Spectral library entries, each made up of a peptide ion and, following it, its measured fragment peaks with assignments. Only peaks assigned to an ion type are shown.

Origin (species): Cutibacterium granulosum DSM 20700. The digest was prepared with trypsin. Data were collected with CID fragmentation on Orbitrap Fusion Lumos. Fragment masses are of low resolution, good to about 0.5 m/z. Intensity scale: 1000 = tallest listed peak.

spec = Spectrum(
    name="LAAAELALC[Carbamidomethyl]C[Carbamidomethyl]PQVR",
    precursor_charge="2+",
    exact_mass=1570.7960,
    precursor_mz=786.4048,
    peakList=[(456.25,129,"b5"),(499.32,884,"y4"),(500.28,146,"y4 M+1"),(569.41,265,"b6"),(640.38,530,"b7"),(641.44,110,"b7 M+1"),(659.39,930,"y5"),(660.36,193,"y5 M+1"),(694.33,117,"y12^2"),(753.55,607,"b8"),(754.46,179,"b8 M+1"),(777.31,439,"p-18^2"),(819.42,1000,"y6"),(820.42,257,"y6 M+1"),(913.55,441,"b9"),(914.57,148,"b9 M+1"),(932.52,767,"y7"),(933.53,212,"y7 M+1"),(1003.47,483,"y8"),(1004.50,158,"y8 M+1"),(1073.55,424,"b10"),(1074.57,143,"b10 M+1"),(1116.63,162,"y9"),(1397.85,256,"b13"),(1398.76,142,"b13 M+1")]
)
Confidence: very high, 99%

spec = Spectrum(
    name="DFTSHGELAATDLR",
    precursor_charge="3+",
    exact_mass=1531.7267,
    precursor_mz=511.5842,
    peakList=[(235.10,248,"a2"),(263.08,143,"b2"),(288.19,364,"y2"),(403.26,269,"y3"),(445.04,123,"y8^2"),(479.97,791,"b9^2"),(504.24,747,"y4"),(505.62,1000,"p-18^3"),(506.35,245,"b10-18^2"),(565.97,184,"b11^2"),(575.32,592,"y5"),(576.35,240,"y5 M+1"),(636.03,221,"y12^2"),(646.38,229,"y6"),(887.40,131,"b8")]
)
Confidence: very high, 99%